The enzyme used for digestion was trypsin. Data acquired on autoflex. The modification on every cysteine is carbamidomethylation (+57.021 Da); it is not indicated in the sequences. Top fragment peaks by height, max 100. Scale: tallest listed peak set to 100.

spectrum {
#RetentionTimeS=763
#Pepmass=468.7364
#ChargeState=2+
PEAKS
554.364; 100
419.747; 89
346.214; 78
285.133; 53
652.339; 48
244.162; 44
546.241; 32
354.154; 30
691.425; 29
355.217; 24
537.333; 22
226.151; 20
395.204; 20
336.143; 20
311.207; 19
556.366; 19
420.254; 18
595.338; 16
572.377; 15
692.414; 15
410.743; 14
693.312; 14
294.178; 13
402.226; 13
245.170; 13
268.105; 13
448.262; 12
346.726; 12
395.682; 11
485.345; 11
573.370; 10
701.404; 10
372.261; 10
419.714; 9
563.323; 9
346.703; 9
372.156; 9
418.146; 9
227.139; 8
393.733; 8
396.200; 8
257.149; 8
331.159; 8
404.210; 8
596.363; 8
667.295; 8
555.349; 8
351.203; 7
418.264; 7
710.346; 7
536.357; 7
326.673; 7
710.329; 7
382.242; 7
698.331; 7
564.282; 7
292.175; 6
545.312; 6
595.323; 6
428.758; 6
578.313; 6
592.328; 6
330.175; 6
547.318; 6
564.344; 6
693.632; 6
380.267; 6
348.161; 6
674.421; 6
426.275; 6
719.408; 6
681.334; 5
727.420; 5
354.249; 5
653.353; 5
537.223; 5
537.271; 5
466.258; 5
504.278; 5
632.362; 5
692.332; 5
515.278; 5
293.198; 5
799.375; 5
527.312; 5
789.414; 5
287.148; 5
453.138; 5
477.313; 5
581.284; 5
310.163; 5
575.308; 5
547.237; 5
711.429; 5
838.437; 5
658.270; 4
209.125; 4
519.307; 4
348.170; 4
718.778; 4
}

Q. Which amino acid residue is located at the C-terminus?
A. K = lysine.

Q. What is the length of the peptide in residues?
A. 7 residues in total.

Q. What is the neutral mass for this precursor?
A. Applying (m/z − 1.00728) × 2 yields 935.458 Da.

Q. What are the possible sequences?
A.
1. FHS[Phospho]LKPK - high, 99%

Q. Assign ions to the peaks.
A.
| m/z | ion |
|---|---|
| 227.139 | y2-NH3 |
| 244.162 | y2 |
| 285.133 | b2 |
| 326.673 | y5^2 |
| 346.214 | y6-H3PO4^2 |
| 346.703 | b6-H3PO4^2 |
| 354.154 | b3-H3PO4 |
| 354.249 | y3-H2O |
| 372.261 | y3 |
| 395.204 | y6^2 |
| 395.682 | b6^2 |
| 418.146 | internal-HS[Phospho]L |
| 419.747 | precursor-H3PO4^2 |
| 485.345 | y4 |
| 546.241 | internal-HS[Phospho]LK |
| 554.364 | y5-H3PO4 |
| 595.338 | b5-H3PO4 |
| 652.339 | y5 |
| 691.425 | y6-H3PO4 |
| 693.312 | b5 |
| 789.414 | y6 |

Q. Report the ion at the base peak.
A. The ion observed at m/z 554.364 is y5-H3PO4. It represents the last 5 residues (SLKPK), charge 1+ after loss of phosphoric acid.

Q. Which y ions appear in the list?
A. y2, y3, y4, y5 and y6.

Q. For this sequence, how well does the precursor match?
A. -5.1 ppm, based on a calculated m/z of 468.7388.